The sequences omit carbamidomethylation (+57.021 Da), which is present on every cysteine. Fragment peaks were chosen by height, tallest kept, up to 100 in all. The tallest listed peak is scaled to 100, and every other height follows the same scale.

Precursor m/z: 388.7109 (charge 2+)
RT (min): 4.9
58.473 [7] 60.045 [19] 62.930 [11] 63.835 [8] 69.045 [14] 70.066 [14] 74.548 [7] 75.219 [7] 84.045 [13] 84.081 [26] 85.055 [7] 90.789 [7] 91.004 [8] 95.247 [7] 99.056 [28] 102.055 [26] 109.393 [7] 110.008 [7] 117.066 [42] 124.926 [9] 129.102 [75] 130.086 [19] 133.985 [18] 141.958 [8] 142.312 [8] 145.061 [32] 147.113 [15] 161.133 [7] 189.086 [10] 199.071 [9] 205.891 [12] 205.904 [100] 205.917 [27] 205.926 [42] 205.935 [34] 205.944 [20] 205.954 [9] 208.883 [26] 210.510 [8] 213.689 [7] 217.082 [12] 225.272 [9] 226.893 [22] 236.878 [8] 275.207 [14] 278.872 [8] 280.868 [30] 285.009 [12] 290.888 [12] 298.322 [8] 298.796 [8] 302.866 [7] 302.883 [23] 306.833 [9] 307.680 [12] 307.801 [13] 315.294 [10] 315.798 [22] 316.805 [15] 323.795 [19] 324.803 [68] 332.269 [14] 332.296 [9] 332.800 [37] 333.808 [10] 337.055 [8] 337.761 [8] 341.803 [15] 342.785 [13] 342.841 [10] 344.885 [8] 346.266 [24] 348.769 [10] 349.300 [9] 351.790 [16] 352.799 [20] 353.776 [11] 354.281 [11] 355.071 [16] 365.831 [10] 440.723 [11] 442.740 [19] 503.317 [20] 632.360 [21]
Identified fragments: 129.102 is y1-H2O, 117.066 is a2, 145.061 is b2, 84.081 is imm(K-NH3), 102.055 is imm(E), 632.360 is y5, 503.317 is y4, 60.045 is imm(S), 130.086 is y1-NH3, 147.113 is y1, 275.207 is y2, 84.045 is imm(E-H2O), 307.680 is y5-H2O^2+
Possible sequences:
1. GSEDLKK - 90%
Modifications: none; Elemental formula: C32H57N9O13; Calculated monoisotopic mass: 775.4076 Da; Precursor error: -0.4 ppm; Intensity explained: 23%; Source protein: Myoglobin (Mb, P04247); Protein positions: 58-64; Taxon: Mus musculus; Measured neutral mass: 775.407 Da; Order taken from the database: G1-S2, D4-L5

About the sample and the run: The sample was taken from Mus musculus. Co-immunoprecipitation proteomics from mouse hearts to examine interaction partners of BCKDH complex component DBT and of MCCA in wild type versus mitolnc-deficient mice. Specific antibody pull-downs are compared with IgG control pull-downs, with three biological replicates per group, each analysed as several runs. Digestion was done with trypsin. The peptide ions were fragmented by HCD; the mass spectrometer was Q Exactive.